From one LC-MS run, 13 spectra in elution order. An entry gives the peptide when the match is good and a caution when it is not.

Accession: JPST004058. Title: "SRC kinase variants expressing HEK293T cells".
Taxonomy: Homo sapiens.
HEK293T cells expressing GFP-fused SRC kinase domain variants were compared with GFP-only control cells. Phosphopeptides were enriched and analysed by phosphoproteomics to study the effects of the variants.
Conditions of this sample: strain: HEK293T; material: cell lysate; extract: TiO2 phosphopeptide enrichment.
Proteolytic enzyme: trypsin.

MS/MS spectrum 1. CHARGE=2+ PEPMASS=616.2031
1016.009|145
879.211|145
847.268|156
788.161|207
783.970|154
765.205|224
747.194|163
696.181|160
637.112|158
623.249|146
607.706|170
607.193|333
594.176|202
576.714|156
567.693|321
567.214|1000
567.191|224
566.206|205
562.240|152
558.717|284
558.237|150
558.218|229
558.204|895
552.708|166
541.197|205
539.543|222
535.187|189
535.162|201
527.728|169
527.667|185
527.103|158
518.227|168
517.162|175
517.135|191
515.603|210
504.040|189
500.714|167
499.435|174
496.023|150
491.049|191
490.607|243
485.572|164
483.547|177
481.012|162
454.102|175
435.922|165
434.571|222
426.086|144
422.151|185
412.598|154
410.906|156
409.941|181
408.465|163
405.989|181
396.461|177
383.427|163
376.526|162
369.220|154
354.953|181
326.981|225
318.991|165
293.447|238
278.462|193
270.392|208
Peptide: HS[Phospho]C[Carbamidomethyl]SGSS[Phospho]PPR
Match confidence: low, 40%
Other candidates: HSC[Carbamidomethyl]S[Phospho]GSS[Phospho]PPR - very low, 25%; HSC[Carbamidomethyl]SGS[Phospho]S[Phospho]PPR - very low, 15%; HS[Phospho]C[Carbamidomethyl]S[Phospho]GSSPPR - very low, 5%
Fragment assignments (best match): y3 (369.22); precursor-H3PO4^2 (567.21); precursor-H2O^2 (607.19); y5 (623.25); b6 (696.18); b7-H3PO4 (765.21)

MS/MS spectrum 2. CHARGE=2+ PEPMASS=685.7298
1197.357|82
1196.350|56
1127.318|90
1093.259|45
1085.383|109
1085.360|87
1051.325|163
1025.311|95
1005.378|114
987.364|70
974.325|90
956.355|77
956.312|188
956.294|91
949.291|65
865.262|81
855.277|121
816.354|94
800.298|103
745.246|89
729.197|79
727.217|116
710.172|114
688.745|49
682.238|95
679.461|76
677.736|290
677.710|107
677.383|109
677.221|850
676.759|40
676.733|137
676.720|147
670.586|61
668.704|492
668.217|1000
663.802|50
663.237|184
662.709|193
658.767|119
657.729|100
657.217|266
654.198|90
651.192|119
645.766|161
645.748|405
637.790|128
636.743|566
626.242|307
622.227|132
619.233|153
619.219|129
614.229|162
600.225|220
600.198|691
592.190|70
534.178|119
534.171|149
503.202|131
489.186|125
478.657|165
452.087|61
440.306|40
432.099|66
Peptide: GNNESY[Phospho]HY[Phospho]AR
Match confidence: medium, 70%
Other candidates: GNNES[Phospho]YHY[Phospho]AR - very low, 30%
Fragment assignments (best match): y6^2 (478.66); y3 (489.19); y7-H2O^2 (534.17); y8^2 (600.20); y4 (626.24); precursor-H3PO4^2 (636.74); y9^2 (657.22); precursor-H2O^2 (676.72); precursor-NH3^2 (677.22); b6-H2O (727.22); b7-NH3 (865.26); y6 (956.31); y7 (1085.36); b9 (1196.35); b9 isotope (1197.36)

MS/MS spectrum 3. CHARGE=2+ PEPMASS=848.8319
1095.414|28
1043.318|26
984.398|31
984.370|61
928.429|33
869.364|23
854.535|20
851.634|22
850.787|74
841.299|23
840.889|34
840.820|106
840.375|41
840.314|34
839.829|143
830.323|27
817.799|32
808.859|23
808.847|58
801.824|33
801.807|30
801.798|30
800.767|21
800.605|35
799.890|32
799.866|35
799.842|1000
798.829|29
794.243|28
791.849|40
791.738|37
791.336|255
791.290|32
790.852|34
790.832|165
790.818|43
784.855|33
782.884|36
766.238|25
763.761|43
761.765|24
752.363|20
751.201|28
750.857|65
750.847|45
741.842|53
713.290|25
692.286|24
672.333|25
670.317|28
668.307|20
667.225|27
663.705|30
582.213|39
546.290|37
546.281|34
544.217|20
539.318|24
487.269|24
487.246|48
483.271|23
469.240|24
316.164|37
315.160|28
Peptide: KADATSS[Phospho]QDS[Phospho]ELER
Match confidence: low, 45%
Other candidates: KADATS[Phospho]SQDS[Phospho]ELER - very low, 35%; KADAT[Phospho]SSQDS[Phospho]ELER - very low, 5%
Fragment assignments (best match): b3 (315.16); b5-H2O (469.24); b5 (487.25); y4 (546.29); y5 (713.29); b13^2 (761.77); precursor-H3PO4^2 (799.84); precursor-H2O^2 (839.83); precursor-NH3^2 (840.31); b9 (984.37)

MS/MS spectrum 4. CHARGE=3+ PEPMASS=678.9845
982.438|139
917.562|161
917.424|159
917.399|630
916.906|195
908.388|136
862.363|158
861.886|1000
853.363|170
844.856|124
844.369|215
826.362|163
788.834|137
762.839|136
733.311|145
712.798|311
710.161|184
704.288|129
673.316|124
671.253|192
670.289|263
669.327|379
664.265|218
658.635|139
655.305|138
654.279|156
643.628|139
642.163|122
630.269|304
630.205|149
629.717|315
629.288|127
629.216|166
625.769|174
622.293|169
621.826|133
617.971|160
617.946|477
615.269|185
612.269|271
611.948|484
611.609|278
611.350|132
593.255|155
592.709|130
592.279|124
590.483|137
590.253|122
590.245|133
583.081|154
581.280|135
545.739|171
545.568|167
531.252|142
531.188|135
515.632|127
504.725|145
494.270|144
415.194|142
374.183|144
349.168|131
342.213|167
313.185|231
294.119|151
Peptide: ALQAQVQY[Phospho]QQQHEQQK
Match confidence: fairly high, 90%
Fragment assignments: b3 (313.19); b5-H2O (494.27); b6 (611.35); y15^3 (655.31); y5 (669.33); y10-NH3^2 (704.29); y10^2 (712.80); y12^2 (826.36); y13-NH3^2 (853.36); y13^2 (861.89); y14-H2O^2 (916.91); y14-NH3^2 (917.40); b8 (982.44)

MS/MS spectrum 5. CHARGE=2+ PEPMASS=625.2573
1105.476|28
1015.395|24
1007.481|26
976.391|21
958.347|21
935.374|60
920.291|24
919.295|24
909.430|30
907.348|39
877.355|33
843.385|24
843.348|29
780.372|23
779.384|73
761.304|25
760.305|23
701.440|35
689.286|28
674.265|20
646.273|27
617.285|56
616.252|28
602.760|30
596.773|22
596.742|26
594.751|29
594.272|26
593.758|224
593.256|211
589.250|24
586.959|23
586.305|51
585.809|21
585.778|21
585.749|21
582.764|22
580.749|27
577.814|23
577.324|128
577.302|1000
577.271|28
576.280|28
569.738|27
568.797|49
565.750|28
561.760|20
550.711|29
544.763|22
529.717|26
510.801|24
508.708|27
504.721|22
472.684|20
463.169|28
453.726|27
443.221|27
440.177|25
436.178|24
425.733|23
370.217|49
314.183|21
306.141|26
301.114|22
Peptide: SFAHC[Carbamidomethyl]ASVY[Phospho]K
Match confidence: medium, 75%
Other candidates: SFAHC[Carbamidomethyl]AS[Phospho]VYK - very low, 15%
Fragment assignments (best match): b3 (306.14); y7^2 (472.68); a6 (646.27); b6 (674.27); y8 (1015.40)

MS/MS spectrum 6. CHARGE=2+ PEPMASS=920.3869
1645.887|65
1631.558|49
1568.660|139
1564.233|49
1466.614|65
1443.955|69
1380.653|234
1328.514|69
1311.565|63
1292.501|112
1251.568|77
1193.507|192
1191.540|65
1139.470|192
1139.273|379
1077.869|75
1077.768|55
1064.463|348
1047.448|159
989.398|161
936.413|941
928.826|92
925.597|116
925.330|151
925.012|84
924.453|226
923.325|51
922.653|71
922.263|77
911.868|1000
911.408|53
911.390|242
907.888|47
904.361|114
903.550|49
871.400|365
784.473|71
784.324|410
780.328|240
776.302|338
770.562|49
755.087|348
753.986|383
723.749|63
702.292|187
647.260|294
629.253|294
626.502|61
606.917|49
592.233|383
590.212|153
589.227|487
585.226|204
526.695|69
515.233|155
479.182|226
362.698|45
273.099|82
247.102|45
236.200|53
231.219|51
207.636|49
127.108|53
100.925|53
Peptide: NSATSADEQPHIGNY[Phospho]R
Match confidence: fairly high, 90%
Fragment assignments: b7-H2O (629.25); b7 (647.26); y5 (702.29); b8 (776.30); y13^2 (784.32); precursor-H3PO4^2 (871.40); b9 (904.36); precursor-H2O^2 (911.39); precursor-NH3^2 (911.87); y7 (936.41); y8-NH3 (1047.45); y8 (1064.46); y9 (1193.51); b12 (1251.57); y12 (1466.61)

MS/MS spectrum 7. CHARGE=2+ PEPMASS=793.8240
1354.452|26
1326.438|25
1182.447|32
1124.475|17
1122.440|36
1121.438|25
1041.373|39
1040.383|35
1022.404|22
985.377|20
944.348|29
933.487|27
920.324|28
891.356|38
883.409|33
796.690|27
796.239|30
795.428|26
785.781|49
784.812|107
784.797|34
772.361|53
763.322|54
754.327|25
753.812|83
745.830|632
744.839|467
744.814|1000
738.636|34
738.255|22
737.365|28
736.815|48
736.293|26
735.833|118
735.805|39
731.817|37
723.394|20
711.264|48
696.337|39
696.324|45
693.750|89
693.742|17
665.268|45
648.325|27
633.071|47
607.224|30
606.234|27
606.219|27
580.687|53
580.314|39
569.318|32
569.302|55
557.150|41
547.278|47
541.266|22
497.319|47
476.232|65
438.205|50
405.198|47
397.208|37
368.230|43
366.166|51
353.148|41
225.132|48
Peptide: KGS[Phospho]ITEY[Phospho]TAAEEK
Match confidence: fairly high, 85%
Other candidates: KGSIT[Phospho]EY[Phospho]TAAEEK - very low, 10%
Fragment assignments (best match): b4-H3PO4 (368.23); y3 (405.20); y4 (476.23); y5 (547.28); y6 (648.33); precursor-H3PO4^2 (744.84); precursor-H2O^2 (784.81); y7 (891.36); b8 (1040.38); y9 (1121.44); b10 (1182.45)

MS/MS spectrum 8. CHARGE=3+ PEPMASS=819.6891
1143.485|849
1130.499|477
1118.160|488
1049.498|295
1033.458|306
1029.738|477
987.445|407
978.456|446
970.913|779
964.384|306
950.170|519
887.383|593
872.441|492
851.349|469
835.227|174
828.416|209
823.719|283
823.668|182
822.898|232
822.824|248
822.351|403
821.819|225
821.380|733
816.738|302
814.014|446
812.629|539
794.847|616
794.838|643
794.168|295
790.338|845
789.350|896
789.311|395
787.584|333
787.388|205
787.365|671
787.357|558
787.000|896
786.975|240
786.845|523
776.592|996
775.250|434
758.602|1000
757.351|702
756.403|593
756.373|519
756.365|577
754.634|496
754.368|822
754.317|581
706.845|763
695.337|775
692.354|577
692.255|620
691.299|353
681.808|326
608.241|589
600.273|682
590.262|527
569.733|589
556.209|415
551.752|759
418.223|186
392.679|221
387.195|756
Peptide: VPAQC[Carbamidomethyl]TVPSHPQST[Phospho]PVHS[Phospho]PDR
Match confidence: low, 60%
Other candidates: VPAQC[Carbamidomethyl]TVPSHPQS[Phospho]TPVHS[Phospho]PDR - very low, 15%; VPAQC[Carbamidomethyl]TVPS[Phospho]HPQSTPVHS[Phospho]PDR - very low, 10%
Fragment assignments (best match): y6-H3PO4 (692.35); b13^2 (695.34); y19^3 (754.32); b7 (756.37); y6 (790.34); precursor-NH3^3 (814.01); y14^2 (851.35); y7 (887.38); y20-H3PO4^2 (1130.50)

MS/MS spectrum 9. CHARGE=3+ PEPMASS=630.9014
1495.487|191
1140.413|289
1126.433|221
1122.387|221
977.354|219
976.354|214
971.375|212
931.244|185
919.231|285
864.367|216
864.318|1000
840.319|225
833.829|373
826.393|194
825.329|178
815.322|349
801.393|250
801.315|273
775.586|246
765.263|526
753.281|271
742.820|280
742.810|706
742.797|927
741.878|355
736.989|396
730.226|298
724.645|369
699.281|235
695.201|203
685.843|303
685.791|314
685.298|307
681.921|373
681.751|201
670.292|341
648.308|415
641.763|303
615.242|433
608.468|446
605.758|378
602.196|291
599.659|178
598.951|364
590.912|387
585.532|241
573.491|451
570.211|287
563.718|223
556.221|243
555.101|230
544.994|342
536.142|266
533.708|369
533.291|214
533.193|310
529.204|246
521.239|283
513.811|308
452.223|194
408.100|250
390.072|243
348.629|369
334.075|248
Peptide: YY[Phospho]DSRPGGYGY[Phospho]GYGR
Match confidence: medium, 75%
Other candidates: YY[Phospho]DSRPGGY[Phospho]GYGYGR - very low, 20%
Fragment assignments (best match): y4 (452.22); y10^2 (563.72); b9^2 (570.21); Y[Phospho]DSR internal (602.20); y11^2 (641.76); y12^2 (685.30); y13^2 (742.80); b5 (765.26); y14^2 (864.32); b8 (976.35); b8 isotope (977.35); b9-NH3 (1122.39); y10 (1126.43)

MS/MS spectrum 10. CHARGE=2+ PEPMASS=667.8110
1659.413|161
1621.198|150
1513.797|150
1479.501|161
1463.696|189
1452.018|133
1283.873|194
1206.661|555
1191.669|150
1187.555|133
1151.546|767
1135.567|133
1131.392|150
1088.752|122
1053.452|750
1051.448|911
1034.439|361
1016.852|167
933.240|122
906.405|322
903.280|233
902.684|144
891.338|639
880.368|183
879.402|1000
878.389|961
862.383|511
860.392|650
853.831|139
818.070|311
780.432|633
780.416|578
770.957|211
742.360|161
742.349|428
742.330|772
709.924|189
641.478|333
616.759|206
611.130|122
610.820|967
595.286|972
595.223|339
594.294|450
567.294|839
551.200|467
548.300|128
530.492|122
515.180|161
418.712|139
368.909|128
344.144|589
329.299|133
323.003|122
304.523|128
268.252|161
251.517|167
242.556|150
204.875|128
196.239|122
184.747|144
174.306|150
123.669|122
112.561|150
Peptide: LDDLHTLY[Phospho]HK
Match confidence: fairly high, 85%
Fragment assignments: b3 (344.14); b5 (594.29); y6-H2O (860.39); y6 (878.39); b8 (1051.45)

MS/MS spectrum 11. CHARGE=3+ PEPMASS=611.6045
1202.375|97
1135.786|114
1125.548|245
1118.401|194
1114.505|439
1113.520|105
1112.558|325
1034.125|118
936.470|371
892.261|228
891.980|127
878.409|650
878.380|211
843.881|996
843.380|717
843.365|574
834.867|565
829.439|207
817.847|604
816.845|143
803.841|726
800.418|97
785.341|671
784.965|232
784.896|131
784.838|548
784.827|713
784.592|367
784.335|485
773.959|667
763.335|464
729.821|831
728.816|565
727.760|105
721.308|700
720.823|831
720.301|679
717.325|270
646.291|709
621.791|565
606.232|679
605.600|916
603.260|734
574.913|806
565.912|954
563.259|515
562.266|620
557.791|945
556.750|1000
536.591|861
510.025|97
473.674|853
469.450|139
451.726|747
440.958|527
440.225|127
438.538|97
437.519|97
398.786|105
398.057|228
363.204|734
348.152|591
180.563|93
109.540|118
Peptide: FTQDTQPHY[Phospho]IYSPR
Match confidence: low, 45%
Other candidates: FTQDTQPHYIY[Phospho]SPR - low, 40%
Fragment assignments (best match): y8^2 (556.75); precursor-H2O^3 (605.60); y11-NH3^2 (720.30); b6 (721.31); y11^2 (728.82); y12-NH3^2 (784.34); y12-NH3^2 isotope (784.84); y12-NH3^2 2nd isotope (785.34); y13^2 (843.37); y6 (878.38)

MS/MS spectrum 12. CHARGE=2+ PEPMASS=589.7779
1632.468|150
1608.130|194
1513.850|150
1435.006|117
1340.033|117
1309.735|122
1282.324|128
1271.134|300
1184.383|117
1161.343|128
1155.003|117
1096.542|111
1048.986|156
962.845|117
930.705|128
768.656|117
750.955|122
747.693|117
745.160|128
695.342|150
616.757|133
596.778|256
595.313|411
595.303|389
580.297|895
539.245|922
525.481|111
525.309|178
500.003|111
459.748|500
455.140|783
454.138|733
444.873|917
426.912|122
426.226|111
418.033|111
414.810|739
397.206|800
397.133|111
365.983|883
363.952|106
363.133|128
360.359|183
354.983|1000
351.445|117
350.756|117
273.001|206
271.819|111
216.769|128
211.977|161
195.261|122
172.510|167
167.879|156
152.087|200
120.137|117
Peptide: TPNLY[Phospho]IYSK
Match confidence: medium, 70%
Other candidates: T[Phospho]PNLYIYSK - very low, 5%
Fragment assignments (best match): y3 (397.21); b4 (426.23); y8^2 (539.25)

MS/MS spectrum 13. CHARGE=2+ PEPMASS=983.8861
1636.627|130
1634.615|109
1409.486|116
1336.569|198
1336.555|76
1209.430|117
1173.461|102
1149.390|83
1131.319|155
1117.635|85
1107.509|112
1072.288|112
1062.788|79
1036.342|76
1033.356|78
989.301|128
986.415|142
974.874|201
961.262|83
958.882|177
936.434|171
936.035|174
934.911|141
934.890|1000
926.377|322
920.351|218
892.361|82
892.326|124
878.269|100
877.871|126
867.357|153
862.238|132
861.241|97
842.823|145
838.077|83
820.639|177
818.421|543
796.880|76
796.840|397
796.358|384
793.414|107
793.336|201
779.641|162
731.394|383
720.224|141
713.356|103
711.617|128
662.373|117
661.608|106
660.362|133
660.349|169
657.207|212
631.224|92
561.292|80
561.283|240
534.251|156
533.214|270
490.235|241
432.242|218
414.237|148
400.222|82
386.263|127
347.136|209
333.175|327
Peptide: NYS[Phospho]WDDQC[Carbamidomethyl]SAVEVGEK
Match confidence: high, 99%
Fragment assignments: y3 (333.18); b3-H3PO4 (347.14); y4-H2O (414.24); y4 (432.24); b4-H3PO4 (533.21); y5 (561.29); y6 (660.36); y7 (731.39); y8 (818.42); b6 (861.24); y15-H3PO4^2 (877.87); precursor-H3PO4^2 (934.89); precursor-H2O^2 (974.87); b7 (989.30); b8-H2O (1131.32); b10-H3PO4 (1209.43); y12 (1336.57); b13 (1634.62)